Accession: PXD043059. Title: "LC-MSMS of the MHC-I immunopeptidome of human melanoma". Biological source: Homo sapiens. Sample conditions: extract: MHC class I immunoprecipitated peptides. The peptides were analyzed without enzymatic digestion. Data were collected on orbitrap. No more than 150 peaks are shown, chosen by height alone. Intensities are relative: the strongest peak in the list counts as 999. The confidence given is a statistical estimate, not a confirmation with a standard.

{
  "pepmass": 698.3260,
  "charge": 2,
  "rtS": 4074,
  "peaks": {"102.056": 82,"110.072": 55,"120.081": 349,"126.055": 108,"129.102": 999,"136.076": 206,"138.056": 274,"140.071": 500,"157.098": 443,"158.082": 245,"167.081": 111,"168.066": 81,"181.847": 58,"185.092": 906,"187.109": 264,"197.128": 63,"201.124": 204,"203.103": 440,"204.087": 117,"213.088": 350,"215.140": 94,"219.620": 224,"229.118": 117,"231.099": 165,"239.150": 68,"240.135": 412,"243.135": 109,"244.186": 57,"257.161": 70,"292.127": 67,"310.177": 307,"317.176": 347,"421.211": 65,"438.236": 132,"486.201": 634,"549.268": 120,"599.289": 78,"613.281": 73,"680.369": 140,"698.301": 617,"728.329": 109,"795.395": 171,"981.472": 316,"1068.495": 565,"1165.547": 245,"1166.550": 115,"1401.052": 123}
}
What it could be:
#1 ETPSWDLEQKY: 0.99
Modified residues: none
Explained intensity: 37%
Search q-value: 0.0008
Protein match: Tetratricopeptide repeat protein 4 (TTC4, O95801)
Peak annotations:
- 310.177: y2
- 438.236: y3
- 680.369: y5
- 795.395: y6
- 981.472: y7
- 1068.495: y8
- 1165.547: y9
- 231.099: b2
- 421.211: y3-NH3
- 549.268: y4-H2O
- 213.088: b2-H2O
- 102.056: a1
- 203.103: a2
- 486.201: PSWD internal
- 599.289: PSWDL internal
- 728.329: PSWDLE internal
- 136.076: imm. Y
- 1166.550: y9 iso1